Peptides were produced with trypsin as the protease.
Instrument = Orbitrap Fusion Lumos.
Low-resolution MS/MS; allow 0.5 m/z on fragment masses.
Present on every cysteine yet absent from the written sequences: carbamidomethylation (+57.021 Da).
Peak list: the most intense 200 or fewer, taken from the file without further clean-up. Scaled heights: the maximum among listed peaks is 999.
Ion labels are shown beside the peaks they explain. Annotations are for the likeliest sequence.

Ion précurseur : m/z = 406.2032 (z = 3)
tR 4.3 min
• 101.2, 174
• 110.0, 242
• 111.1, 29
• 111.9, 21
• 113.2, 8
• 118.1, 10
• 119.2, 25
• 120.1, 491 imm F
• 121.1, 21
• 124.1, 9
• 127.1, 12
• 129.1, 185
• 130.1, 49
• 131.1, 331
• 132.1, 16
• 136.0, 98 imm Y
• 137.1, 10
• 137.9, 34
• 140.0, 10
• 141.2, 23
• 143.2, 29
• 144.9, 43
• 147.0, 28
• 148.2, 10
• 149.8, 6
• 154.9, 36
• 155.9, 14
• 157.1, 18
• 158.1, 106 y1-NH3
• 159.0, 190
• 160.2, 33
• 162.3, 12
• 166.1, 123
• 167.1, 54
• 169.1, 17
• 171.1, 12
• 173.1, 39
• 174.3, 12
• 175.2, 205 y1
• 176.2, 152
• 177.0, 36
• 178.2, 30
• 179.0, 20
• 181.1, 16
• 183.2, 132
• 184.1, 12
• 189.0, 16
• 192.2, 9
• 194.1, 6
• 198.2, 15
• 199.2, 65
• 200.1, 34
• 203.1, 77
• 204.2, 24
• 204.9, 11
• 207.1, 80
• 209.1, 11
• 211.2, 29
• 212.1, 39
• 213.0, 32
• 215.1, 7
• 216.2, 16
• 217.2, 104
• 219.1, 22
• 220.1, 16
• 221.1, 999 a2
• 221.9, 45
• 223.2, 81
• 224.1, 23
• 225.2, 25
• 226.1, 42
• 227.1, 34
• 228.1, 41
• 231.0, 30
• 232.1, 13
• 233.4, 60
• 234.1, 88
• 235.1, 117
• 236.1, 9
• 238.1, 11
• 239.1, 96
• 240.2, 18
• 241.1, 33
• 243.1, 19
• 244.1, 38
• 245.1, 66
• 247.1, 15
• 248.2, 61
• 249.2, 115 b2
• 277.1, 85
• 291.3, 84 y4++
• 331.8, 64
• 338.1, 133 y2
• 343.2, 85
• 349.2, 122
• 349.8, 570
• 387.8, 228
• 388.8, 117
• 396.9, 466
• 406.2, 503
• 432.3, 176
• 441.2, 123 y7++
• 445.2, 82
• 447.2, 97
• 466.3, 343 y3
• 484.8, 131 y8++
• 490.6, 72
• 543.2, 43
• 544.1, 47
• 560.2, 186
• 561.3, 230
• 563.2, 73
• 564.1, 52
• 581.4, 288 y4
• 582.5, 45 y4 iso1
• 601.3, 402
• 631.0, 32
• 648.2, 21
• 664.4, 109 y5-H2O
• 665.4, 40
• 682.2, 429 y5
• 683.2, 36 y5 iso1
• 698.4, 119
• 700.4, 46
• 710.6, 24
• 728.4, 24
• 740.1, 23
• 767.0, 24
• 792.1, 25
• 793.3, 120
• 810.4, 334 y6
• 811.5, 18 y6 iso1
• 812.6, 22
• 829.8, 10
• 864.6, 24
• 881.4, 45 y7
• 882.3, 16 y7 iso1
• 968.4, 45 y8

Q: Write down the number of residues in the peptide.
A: 10 residues long.

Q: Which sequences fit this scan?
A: TFSAQTDKYR
Confidence: 99%
Other contenders: nothing close

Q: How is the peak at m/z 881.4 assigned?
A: It is y7 at m/z 881.4: the last 7 residues (AQTDKYR), charge 1+.

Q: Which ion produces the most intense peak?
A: The ion a2 accounts for m/z 221.1: the first 2 residues (TF), charge 1+, minus CO.

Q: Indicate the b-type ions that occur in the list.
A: b2.